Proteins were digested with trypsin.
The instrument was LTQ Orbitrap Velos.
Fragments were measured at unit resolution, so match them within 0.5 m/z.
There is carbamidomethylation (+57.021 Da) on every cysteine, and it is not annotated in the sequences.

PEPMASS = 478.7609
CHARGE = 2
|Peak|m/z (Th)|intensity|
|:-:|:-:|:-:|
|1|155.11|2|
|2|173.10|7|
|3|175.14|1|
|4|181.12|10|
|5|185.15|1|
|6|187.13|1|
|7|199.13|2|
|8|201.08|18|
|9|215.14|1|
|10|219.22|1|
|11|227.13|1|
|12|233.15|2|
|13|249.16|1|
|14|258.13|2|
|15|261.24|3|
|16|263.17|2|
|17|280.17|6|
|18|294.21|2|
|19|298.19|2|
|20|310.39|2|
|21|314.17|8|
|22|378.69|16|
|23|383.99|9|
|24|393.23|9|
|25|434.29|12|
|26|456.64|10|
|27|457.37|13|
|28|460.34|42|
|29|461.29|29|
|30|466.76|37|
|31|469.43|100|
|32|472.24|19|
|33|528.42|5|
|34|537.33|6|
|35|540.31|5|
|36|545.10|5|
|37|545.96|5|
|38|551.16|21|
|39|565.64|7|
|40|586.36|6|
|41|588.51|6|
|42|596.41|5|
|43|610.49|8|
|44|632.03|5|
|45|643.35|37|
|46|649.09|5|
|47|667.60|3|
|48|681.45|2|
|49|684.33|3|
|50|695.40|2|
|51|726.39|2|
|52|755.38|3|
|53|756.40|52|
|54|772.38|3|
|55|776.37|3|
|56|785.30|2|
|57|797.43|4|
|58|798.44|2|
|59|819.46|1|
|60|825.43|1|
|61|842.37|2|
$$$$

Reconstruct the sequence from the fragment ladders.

Precursor at m/z 478.7609 and 2+, hence neutral mass 955.507 Da.

Reading the y ions from the C-terminus, with water plus a proton (19.018) as the start:
y? 181.12: +162.10 = a gap, not read here
y? 294.21: +113.09 = L/I
y? 457.37: +163.16 = Y
y? 586.36: +128.99 = E
y? 643.35: +56.99 = G
y? 756.40: +113.05 = L/I
What is left from the last y ion to MH+: 200.11 = tentatively A + E, or L/I + S, or T + V, order unknown

b ladder from the N-terminus, baseline proton = 1.007:
b2 201.08: +200.07 = tentatively A + E, or L/I + S, or T + V, order unknown
b3 314.17: +113.09 = L/I
b? 776.37: +462.20 = a gap, not read here
Final b -> MH+ less water: 162.13 = a gap, not read here

What the steps support is [200.07 Da]LGEYL[162.10 Da]; they leave the rest open. Mass does not tell L from I, so L stands for either.

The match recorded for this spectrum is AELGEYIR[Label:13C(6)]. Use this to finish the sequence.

AE accounts for the 200.07 gap (calc. 200.080).
R[Label:13C(6)] accounts for the 162.10 gap (calc. 162.121).
The whole peptide comes to 955.507 Da, against 955.507 measured.

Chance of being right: 99%
Fragment ions: {"173.10": "a2", "181.12": "y1", "201.08": "b2", "294.21": "y2", "314.17": "b3", "378.69": "y6++", "434.29": "y7-H2O++", "457.37": "y3", "469.43": "parent-H2O++", "472.24": "a5", "586.36": "y4", "643.35": "y5", "756.40": "y6", "776.37": "b7"}